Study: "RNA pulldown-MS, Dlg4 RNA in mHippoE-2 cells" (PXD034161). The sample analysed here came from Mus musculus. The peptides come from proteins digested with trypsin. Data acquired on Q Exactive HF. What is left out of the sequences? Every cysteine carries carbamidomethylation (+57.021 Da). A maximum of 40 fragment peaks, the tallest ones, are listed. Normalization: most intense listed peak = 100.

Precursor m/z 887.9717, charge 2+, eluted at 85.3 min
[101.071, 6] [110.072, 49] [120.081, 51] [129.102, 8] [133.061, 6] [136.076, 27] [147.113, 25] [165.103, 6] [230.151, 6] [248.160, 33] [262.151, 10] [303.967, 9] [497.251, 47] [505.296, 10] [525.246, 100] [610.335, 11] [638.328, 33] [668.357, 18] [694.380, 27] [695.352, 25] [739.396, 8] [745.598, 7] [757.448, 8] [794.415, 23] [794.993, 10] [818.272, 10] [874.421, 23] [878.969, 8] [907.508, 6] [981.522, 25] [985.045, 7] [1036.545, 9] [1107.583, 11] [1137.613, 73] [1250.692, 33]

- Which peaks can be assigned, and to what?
  147.11 -> y1+; 248.16 -> y2+; 505.30 -> y5+; 668.36 -> y6+; 739.40 -> y7+; 981.52 -> y9+; 1137.61 -> y11+; 1250.69 -> y12+; 694.38 -> y13++; 525.25 -> b4+; 638.33 -> b5+; 695.35 -> b6+; 794.42 -> b7+; 907.51 -> b8+; 1036.55 -> b9+; 1107.58 -> b10+; 129.10 -> y1-H2O+; 230.15 -> y2-H2O+; 497.25 -> a4+; 610.34 -> a5+; 878.97 -> prec-H2O++; 101.07 -> imm. Q; 110.07 -> imm. H; 136.08 -> imm. Y

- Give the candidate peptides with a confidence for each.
  (-17.03)-QLYHLGVIEAYSGLTK
Conf.: near certain, 99%

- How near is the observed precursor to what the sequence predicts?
  Using the theoretical m/z of 887.9723, one obtains an error of -0.7 ppm.